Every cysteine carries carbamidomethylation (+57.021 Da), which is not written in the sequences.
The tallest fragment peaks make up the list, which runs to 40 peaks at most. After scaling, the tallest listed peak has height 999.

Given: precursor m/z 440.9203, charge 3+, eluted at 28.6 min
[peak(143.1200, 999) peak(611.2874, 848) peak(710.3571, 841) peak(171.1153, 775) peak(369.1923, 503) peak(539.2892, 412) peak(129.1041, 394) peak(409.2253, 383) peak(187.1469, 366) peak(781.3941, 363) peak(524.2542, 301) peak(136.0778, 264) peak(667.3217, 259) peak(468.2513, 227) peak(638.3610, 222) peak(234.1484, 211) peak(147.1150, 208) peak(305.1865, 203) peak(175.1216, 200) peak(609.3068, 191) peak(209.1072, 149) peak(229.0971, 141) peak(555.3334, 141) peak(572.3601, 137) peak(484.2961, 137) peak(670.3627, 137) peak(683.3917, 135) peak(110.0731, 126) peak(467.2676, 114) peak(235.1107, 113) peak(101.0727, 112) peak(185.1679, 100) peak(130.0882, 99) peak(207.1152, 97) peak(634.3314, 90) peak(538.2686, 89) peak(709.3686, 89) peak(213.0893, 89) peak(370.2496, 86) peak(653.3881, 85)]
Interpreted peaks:
ion	m/z
Q immonium	101.0727
y1-H2O+	129.1041
y1-NH3+	130.0882
Y immonium	136.0778
y1+	147.1150
y2+	234.1484
y3+	305.1865
b3+	370.2496
b4-NH3+	467.2676
y4+	468.2513
b4+	484.2961
y5+	539.2892
b5+	555.3334
y6+	638.3610
b6+	683.3917
Match: KQINAQVAYASK (almost certain, 99%)
Modified residues: none; Molecular formula: C58H97N17O18; Monoisotopic mass: 1319.7197 Da; Bond coverage: 9 of 11; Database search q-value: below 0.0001; From protein: Diaminopimelate decarboxylase (lysA, A0AAW8R6Z7); Species: Carnobacterium divergens

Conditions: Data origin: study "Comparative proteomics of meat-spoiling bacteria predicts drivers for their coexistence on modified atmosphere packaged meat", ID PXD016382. Recorded for this sample: material: bacterial cells; medium: meat simulation medium; time: exponential growth phase. Protein digestion was performed with trypsin. Data were collected with HCD fragmentation on Q Exactive HF-X.